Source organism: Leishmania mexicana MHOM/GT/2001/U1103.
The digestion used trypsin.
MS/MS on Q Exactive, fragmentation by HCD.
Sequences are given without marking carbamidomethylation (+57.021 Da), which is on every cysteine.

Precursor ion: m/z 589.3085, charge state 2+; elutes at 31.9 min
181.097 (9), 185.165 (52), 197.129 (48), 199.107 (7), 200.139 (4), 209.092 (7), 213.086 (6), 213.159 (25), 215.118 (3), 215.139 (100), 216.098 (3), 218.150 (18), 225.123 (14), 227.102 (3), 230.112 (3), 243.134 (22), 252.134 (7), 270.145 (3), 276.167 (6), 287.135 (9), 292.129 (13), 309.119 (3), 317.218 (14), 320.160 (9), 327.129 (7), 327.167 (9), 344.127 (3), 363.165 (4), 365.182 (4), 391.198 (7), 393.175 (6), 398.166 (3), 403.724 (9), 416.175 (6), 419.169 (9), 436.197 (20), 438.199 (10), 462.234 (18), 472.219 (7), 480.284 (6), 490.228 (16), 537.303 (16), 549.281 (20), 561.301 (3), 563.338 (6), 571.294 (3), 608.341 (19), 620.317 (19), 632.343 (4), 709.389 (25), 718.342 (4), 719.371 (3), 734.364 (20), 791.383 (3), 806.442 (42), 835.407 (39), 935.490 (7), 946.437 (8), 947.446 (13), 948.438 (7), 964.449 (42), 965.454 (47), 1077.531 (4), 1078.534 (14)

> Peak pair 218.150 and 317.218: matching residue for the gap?
Taking the difference yields 99.068, in agreement with valine (V), residue mass 99.068.

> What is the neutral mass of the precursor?
Subtract 1.00728 from the m/z and multiply the result by 2: 1176.602 Da.

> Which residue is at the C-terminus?
K = lysine.

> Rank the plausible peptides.
ELEPTAGYVAK
Confidence: firm, 99%
Also possible: n/a

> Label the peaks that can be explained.
y2-H2O+ 200.139; a2+ 215.139; y2+ 218.150; b2-H2O+ 225.123; internal TAG 230.112; b2+ 243.134; internal PTA-H2O 252.134; internal PTA 270.145; internal AGY 292.129; y3+ 317.218; internal GYV 320.160; internal PTAG 327.167; internal AGYV 391.198; internal TAGY 393.175; y8++ 403.724; y4+ 480.284; internal PTAGY 490.228; y5+ 537.303; y6+ 608.341; y7+ 709.389; y8+ 806.442; y9+ 935.490

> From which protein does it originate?
ABC transporter (LMXM_19_0800, E9AS32), residues 438 to 448.

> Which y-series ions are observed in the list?
y2, y3, y4, y5, y6, y7, y8 and y9.

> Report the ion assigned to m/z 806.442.
The peak at m/z 806.442 is assigned to y8+, which represents the last 8 residues (PTAGYVAK), charge 1+.